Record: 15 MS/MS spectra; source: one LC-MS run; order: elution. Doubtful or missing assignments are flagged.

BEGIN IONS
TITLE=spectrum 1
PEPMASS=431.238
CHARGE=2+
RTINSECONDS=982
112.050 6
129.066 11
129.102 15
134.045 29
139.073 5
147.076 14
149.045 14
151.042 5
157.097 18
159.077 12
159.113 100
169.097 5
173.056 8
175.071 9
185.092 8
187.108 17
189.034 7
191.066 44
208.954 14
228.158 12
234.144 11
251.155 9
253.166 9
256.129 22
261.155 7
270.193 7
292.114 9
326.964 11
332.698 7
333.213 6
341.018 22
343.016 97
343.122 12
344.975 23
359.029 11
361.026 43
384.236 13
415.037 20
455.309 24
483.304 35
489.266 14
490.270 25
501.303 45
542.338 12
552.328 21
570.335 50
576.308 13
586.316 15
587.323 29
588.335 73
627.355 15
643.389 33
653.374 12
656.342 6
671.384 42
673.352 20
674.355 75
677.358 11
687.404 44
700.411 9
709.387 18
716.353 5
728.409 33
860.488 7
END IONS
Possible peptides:
1. SSVSPAVSK (0.99)
Source protein: Transcription factor E3 (TFE3, P19532)
Fragment matches:
  129.10 y1-H2O
  147.08 a2
  175.07 b2
  234.14 y2
  251.16 y5(2+)
  256.13 b3-H2O
  333.21 y3
  501.30 y5
  588.34 y6
  687.40 y7

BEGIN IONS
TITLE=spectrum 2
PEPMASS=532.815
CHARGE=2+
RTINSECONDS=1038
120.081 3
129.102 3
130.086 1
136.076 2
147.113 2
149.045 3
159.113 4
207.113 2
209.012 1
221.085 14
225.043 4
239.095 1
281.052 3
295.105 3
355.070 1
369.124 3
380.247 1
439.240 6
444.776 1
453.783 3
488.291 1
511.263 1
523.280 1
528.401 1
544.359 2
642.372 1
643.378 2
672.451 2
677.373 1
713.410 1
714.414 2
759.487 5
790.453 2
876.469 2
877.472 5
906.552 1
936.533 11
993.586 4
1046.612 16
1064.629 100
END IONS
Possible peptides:
1. ASFSKRIQK (0.90)
Source protein: Histone deacetylase complex subunit SAP30 (SAP30, O75446)
Fragment matches:
  120.08 F immonium
  129.10 y1-H2O
  130.09 y1-NH3
  147.11 y1
  380.25 y6(2+)
  444.78 y7-H2O(2+)
  453.78 y7(2+)
  488.29 y8-H2O(2+)
  544.36 y4
  672.45 y5
  677.37 b6
  759.49 y6
  790.45 b7
  906.55 y7
  993.59 y8
  1064.63 prec

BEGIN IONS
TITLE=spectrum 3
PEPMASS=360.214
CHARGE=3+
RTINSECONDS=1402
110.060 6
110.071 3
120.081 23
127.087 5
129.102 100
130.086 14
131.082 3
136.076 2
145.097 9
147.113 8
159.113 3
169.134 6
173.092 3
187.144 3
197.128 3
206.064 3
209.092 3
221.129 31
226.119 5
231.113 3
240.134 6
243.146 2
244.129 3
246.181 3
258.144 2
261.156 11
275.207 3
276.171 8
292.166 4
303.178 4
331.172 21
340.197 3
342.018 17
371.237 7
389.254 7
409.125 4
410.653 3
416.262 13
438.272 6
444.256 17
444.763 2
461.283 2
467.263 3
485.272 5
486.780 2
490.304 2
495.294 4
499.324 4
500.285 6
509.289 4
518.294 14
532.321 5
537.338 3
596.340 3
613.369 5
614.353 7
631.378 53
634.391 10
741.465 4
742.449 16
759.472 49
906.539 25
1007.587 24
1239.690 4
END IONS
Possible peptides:
1. ATFKLEKNK (0.99)
Source protein: ATP-dependent RNA helicase DHX29 (DHX29, Q7Z478)
Fragment matches:
  120.08 F immonium
  129.10 y1-H2O
  130.09 y1-NH3
  131.08 y2(2+)
  145.10 a2
  147.11 y1
  173.09 b2
  240.13 internal EK-H2O
  243.15 y2-H2O
  244.13 y2-NH3
  258.14 internal EK
  261.16 y2
  276.17 internal FK
  292.17 a3
  371.24 y6-H2O(2+)
  389.25 y3
  485.27 internal LEKN
  490.30 internal TFKL
  495.29 y8-H2O(2+)
  499.32 internal KLEK
  500.29 y4-H2O
  518.29 y4
  613.37 y5-H2O
  614.35 y5-NH3
  631.38 y5
  741.47 y6-H2O
  742.45 y6-NH3
  759.47 y6
  906.54 y7
  1007.59 y8
Probable second peptide in the scan: RSSIPVYKK [z=3] - y2 275.21, b3 331.17, y3 438.27, b4 444.26, y4 537.34, y5 634.39

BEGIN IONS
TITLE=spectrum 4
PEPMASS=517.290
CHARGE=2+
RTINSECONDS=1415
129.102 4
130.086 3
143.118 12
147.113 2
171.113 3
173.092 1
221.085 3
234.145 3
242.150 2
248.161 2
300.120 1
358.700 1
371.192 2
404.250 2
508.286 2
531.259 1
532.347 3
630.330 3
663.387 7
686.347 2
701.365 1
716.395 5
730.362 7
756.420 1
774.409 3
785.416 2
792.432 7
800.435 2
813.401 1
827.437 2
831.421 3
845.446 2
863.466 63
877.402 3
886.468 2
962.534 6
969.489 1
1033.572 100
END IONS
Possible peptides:
1. AVAEMKAVSK (0.99)
Source protein: G protein-coupled receptor associated sorting protein 3 (GPRASP3, Q6PI77)
Fragment matches:
  129.10 y1-H2O
  130.09 y1-NH3
  143.12 a2
  147.11 y1
  171.11 b2
  234.15 y2
  242.15 b3
  371.19 b4
  404.25 y4
  508.29 prec-H2O(2+)
  532.35 y5
  630.33 b6
  663.39 y6
  701.37 b7
  792.43 y7
  800.44 b8
  863.47 y8
  962.53 y9
  1033.57 prec

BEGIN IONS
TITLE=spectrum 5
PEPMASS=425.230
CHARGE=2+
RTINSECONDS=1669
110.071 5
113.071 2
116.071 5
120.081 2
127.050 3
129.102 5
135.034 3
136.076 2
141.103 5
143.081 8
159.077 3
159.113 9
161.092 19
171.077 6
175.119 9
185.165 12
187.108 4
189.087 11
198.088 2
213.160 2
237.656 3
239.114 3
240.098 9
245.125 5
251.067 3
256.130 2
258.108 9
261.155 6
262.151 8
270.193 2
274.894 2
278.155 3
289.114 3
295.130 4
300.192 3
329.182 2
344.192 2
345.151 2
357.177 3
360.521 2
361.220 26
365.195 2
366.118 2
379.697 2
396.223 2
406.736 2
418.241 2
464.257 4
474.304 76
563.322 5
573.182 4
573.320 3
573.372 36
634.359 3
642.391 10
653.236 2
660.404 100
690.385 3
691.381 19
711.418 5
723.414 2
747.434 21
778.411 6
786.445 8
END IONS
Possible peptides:
1. ASGAVSVMK (0.90)
Source protein: Thiamine transporter 1 (SLC19A2, O60779)
Fragment matches:
  129.10 y1-H2O
  159.08 b2
  198.09 b3-H2O
  278.16 y2
  464.26 y4
  563.32 y5
  634.36 y6
  691.38 y7
  778.41 y8

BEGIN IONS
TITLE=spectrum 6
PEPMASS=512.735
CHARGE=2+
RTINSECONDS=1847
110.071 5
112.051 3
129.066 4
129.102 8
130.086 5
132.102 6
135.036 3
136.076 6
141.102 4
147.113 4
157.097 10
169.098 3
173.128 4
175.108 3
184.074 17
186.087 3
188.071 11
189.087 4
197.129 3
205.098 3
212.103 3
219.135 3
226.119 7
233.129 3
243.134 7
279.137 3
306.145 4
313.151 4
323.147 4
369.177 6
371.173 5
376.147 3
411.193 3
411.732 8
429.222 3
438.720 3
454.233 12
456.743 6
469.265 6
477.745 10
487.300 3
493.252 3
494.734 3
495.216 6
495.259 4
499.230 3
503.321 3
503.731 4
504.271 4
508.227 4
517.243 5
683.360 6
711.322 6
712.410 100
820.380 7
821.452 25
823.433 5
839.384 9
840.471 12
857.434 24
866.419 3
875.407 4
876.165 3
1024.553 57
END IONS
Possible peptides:
1. GQQGHPNTW (0.90)
Source protein: Lipoma-preferred partner (LPP, Q93052)
Fragment matches:
  110.07 H immonium
  186.09 b2
  205.10 y1
  306.15 y2
  371.17 b4
  411.19 y7-H2O(2+)
  499.23 y4-H2O
  503.73 prec-H2O(2+)
  508.23 b5
  517.24 y4
  711.32 y6
  820.38 b8
  839.38 y7
Probable second peptide in the scan: SPQPQRAQL [z=2] - y1 132.10, b3 313.15, y4 487.30, y6 712.41, y7 840.47

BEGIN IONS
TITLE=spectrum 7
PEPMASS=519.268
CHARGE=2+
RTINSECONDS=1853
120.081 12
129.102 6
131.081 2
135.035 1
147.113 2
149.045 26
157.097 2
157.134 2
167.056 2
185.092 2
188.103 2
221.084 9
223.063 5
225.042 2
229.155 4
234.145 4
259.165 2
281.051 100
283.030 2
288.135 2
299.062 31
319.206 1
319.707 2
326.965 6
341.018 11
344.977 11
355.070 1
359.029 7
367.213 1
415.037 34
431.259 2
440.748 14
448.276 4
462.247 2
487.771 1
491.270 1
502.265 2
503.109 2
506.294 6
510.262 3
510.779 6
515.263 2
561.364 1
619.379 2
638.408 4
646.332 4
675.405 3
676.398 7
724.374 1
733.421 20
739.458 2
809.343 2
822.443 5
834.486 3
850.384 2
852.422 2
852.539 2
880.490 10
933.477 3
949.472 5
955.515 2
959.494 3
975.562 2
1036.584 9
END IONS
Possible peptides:
1. NTM[Oxidation]NITISK (0.90)
Source protein: Intermembrane lipid transfer protein VPS13C (VPS13C, Q709C8)
Fragment matches:
  129.10 y1-H2O
  147.11 y1
  188.10 a2
  234.15 y2
  448.28 y4
  462.25 y8(2+)
  510.26 prec-H2O(2+)
  561.36 y5
  675.41 y6
  822.44 y7
Probable second peptide in the scan: GTFGGLGSKSK [z=2] - y5 506.29, y6 619.38, y7 676.40, y8 733.42, y9 880.49

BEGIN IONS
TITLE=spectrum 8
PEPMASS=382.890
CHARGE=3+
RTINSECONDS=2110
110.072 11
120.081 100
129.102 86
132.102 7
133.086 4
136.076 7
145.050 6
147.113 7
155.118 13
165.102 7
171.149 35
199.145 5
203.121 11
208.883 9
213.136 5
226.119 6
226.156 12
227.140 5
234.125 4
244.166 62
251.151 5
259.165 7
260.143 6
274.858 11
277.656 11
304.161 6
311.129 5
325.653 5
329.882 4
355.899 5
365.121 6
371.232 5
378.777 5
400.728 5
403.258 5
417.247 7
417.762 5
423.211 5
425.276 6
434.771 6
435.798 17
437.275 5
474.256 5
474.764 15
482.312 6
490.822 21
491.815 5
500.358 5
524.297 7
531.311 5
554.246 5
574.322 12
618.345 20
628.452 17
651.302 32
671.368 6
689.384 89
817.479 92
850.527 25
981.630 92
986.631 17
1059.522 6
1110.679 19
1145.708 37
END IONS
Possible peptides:
1. VVMKASSSLPK (0.99)
Source protein: Leydig cell tumor 10 kDa protein homolog (C19orf53, Q9UNZ5)
Fragment matches:
  129.10 y1-H2O
  147.11 y1
  171.15 a2
  199.15 b2
  226.16 y2-H2O
  227.14 y2-NH3
  244.17 y2
  400.73 y8-NH3(2+)
  474.76 y9(2+)
  524.30 y10(2+)
  531.31 y5
  618.35 y6
  671.37 y7-H2O
  689.38 y7
  817.48 y8

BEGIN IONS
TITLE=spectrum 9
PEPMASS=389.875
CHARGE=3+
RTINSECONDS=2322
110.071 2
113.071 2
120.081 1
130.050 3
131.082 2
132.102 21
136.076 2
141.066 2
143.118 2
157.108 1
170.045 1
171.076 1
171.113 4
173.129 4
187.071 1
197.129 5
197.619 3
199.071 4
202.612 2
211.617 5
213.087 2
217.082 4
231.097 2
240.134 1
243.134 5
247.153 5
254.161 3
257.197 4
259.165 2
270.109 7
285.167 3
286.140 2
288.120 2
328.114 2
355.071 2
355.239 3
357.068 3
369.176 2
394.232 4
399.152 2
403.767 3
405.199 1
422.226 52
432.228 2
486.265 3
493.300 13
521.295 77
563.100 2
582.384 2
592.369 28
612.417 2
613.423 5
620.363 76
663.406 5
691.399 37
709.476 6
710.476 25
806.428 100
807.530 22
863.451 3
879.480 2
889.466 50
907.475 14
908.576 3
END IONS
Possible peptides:
1. RQHVVADTEL (0.99)
Source protein: Hematopoietic progenitor cell antigen CD34 (CD34, P28906)
Fragment matches:
  110.07 H immonium
  132.10 y1
  143.12 internal VA-CO
  171.11 internal VA
  187.07 internal AD
  199.07 internal DT-H2O
  202.61 b3-H2O(2+)
  211.62 b3(2+)
  213.09 internal TE-H2O
  217.08 internal DT
  231.10 internal TE
  243.13 y2-H2O
  270.11 internal ADT-H2O
  285.17 b2
  286.14 internal VAD
  288.12 internal ADT
  394.23 a3
  405.20 b3-NH3
  422.23 b3
  493.30 a4
  521.30 b4
  592.37 a5
  620.36 b5
  663.41 a6
  691.40 b6
  806.43 b7
  879.48 a8
  889.47 b8-H2O
  907.48 b8

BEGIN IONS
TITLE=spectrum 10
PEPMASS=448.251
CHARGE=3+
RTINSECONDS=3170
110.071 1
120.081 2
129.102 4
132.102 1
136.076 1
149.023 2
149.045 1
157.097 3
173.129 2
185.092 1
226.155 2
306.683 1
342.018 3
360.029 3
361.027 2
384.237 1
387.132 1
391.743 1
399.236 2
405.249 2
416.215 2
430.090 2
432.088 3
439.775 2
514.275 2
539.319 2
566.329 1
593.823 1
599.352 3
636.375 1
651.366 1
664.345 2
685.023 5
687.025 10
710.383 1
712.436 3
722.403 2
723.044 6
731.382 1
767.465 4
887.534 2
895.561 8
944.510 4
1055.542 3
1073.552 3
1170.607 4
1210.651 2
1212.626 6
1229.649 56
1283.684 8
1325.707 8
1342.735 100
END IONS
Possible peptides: no confident match

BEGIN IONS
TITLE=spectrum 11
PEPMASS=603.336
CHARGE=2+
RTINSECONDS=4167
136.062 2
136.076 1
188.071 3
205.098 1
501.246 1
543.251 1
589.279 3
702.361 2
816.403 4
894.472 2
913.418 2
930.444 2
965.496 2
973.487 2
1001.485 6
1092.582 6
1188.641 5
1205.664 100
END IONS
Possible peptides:
1. RQEELRVYL (0.60)
2. something unlisted (0.40)
Fragment matches:
  136.08 Y immonium
  543.25 b4
  894.47 b7-NH3
  1205.66 prec

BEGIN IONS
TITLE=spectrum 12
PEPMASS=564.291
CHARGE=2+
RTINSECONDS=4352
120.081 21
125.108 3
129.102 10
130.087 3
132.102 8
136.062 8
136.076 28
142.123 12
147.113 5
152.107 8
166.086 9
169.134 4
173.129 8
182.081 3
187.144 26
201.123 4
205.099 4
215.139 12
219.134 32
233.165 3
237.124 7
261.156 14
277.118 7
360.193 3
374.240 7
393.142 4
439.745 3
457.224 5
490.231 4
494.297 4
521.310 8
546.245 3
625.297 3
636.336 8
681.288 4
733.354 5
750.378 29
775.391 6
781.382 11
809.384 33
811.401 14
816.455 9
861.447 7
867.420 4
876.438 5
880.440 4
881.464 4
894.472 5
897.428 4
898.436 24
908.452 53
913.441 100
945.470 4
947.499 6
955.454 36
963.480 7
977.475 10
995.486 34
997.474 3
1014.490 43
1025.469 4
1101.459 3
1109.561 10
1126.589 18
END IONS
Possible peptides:
1. LTYNDFINK (0.99)
Fragment matches:
  120.08 F immonium
  129.10 y1-H2O
  130.09 y1-NH3
  136.08 Y immonium
  147.11 y1
  187.14 a2
  215.14 b2
  261.16 y2
  360.19 b3-H2O
  374.24 y3
  393.14 internal YND
  457.22 y7(2+)
  490.23 internal NDFI
  521.31 y4
  636.34 y5
  733.35 y6-NH3
  750.38 y6
  867.42 b7
  913.44 y7
  1014.49 y8

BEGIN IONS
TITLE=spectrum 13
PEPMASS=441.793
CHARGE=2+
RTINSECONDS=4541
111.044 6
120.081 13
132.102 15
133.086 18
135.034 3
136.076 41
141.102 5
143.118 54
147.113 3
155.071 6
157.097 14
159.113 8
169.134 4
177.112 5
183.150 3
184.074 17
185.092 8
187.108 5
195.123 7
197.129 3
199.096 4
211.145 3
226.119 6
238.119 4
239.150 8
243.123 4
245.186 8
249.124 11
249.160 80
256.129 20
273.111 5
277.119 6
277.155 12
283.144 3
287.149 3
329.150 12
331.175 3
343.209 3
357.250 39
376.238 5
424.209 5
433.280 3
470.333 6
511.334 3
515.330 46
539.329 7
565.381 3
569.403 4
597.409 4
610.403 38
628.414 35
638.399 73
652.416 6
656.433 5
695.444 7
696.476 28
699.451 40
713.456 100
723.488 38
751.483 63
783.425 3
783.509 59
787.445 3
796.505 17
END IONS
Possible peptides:
1. VSVRPVLL (0.99)
Source protein: Protein DOP1B (DOP1B, Q9Y3R5)
Fragment matches:
  132.10 y1
  159.11 a2
  187.11 b2
  245.19 y2
  343.21 internal SVR
  433.28 prec-NH3(2+)
  511.33 a5
  539.33 b5
  597.41 y5
  610.40 a6
  638.40 b6
  696.48 y6
  723.49 a7
  751.48 b7
  783.51 y7
Probable second peptide in the scan: SPALGLRGL [z=2] - b2 185.09, b3 256.13, y5 515.33, y6 628.41, y7 699.45, y8 796.51

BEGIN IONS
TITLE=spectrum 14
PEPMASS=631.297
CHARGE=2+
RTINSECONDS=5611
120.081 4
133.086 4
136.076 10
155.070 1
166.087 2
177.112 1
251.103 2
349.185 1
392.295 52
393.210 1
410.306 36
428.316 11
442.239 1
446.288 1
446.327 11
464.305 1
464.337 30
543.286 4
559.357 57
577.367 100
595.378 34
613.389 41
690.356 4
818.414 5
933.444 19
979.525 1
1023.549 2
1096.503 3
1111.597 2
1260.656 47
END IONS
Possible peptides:
1. RVADTFQDYF (0.90)
Source protein: AP-3 complex subunit mu-1 (AP3M1, Q9Y2T2)
Fragment matches:
  120.08 F immonium
  136.08 Y immonium
  166.09 y1
  442.24 b4
  543.29 b5
  690.36 b6
  818.41 b7
  933.44 b8
  1096.50 b9

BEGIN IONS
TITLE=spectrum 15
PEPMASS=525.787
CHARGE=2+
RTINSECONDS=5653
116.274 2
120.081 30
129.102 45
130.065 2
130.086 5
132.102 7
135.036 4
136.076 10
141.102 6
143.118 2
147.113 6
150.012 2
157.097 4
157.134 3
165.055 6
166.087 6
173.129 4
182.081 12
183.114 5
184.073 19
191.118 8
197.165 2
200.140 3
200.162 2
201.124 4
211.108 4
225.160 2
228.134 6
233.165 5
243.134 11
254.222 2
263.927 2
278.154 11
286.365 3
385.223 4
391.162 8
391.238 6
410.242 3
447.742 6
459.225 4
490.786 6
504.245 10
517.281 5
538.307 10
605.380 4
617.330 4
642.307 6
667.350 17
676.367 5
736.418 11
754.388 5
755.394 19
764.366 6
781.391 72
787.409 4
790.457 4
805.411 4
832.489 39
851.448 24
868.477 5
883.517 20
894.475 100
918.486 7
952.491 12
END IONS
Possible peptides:
1. GVLNEFIMK (0.99)
Source protein: Protein DOP1A (DOP1A, Q5JWR5)
Fragment matches:
  120.08 F immonium
  129.10 a2
  130.09 y1-NH3
  147.11 y1
  157.10 b2
  200.14 internal LN-CO
  228.13 internal LN
  278.15 y2
  391.16 internal NEF
  391.24 y3
  447.74 y7(2+)
  504.25 internal LNEF
  538.31 y4
  667.35 y5
  764.37 y6-NH3
  781.39 y6
  894.48 y7

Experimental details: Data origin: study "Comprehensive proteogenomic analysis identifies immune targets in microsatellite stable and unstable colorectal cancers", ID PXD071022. Sample: Homo sapiens. The sample: material: primary tumor tissue (colon); clinical group: gastrointestinal stromal tumor; extract: HLA class I peptides (W6/32 immunoprecipitation). Digestion protocol: none (no protease). Analysis was carried out on Orbitrap Ascend.